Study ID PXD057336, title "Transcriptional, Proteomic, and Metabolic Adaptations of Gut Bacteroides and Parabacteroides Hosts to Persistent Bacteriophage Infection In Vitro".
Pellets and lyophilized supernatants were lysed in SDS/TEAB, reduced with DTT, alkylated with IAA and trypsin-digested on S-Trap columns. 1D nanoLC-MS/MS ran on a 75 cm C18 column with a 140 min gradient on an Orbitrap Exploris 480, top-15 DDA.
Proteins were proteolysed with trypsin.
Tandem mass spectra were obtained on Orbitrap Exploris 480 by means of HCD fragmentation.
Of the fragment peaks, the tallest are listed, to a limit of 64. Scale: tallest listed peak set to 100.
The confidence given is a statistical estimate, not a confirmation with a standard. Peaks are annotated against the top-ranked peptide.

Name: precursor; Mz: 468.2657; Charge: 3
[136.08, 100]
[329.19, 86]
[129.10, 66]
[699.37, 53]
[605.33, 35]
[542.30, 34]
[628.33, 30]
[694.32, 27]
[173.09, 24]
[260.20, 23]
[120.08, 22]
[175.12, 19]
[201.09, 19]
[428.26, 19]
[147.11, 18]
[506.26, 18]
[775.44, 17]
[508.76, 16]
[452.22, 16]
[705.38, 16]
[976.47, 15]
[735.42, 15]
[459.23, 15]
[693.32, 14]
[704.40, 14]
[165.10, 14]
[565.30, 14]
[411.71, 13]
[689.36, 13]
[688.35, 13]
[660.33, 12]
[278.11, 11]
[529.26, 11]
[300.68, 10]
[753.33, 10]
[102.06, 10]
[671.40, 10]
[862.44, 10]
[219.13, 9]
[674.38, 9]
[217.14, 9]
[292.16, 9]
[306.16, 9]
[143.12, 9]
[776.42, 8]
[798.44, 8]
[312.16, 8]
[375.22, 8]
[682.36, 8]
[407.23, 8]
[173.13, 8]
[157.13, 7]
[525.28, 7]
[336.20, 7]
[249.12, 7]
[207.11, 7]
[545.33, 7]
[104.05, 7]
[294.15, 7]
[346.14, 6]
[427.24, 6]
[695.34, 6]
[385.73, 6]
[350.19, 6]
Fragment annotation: 147.11 (y1 +K), 260.20 (y2 +L), 375.22 (y3 +D), 506.26 (y4 +M), 605.33 (y5 +V), 704.40 (y6 +V), 775.44 (y7 +A), 129.10 (b2 2+ +KK), 628.33 (b6), 699.37 (b7 +A), 350.19 (b7 2+), 798.44 (b8 +V), 306.16 (b6-NH3 2+), 682.36 (b7-NH3), 346.14 (int(VMD)), 102.06 (E immonium), 104.05 (M immonium)
Putative IDs:
  KKENGAAVVMDLK (confidence 90%)
Mods: none; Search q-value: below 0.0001; Source protein: Uncharacterized protein (DW712_03655, A0A3E4KXC0); Position in protein: 70-82; Taxon: Bacteroides intestinalis; Precursor neutral mass: 1401.775 Da; Residues whose order the peaks leave open: E3-A6
Likely also present: KVDEGVAYNVPGR, charge 3, m/z 468.58; its peaks: 175.12 (y1), 329.19 (y3), 428.26 (y4), 529.26 (b5), 542.30 (y5), 976.47 (b9)